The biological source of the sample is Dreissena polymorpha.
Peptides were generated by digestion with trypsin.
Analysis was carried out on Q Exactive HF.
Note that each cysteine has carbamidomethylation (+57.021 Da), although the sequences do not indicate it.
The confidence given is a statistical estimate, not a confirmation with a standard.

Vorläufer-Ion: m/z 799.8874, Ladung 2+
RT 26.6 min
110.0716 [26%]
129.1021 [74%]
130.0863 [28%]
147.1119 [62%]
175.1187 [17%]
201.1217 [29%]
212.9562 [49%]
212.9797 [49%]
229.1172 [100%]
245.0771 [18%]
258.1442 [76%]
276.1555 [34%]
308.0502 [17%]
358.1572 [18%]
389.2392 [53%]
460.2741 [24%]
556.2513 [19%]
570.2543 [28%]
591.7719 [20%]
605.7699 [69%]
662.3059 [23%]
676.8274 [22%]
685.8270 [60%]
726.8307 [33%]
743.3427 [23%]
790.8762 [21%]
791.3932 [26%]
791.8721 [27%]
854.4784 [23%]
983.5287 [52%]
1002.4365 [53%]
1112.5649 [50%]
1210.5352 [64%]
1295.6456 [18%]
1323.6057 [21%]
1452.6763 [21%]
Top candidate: LDEEEETRHALEK, 99%
Molecular formula: C66H107N19O27
Theoretical neutral mass: 1597.7584 Da
Mass error: +1.2 ppm
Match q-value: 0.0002
Stretches of unproven order: T7-R8
What each peak is: 147.1119 is y1+; 276.1555 is y2+; 389.2392 is y3+; 460.2741 is y4+; 854.4784 is y7+; 983.5287 is y8+; 1112.5649 is y9+; 685.8270 is y11++; 743.3427 is y12++; 229.1172 is b2+; 358.1572 is b3+; 1002.4365 is b8+; 570.2543 is b9++; 1210.5352 is b10+; 605.7699 is b10++; 1323.6057 is b11+; 662.3059 is b11++; 1452.6763 is b12+; 726.8307 is b12++; 129.1021 is y1-H2O+; 130.0863 is y1-NH3+; 258.1442 is y2-H2O+; 676.8274 is y11-H2O++; 201.1217 is a2+; 790.8762 is precursor-H2O++; 245.0771 is int(DE); 110.0716 is imm H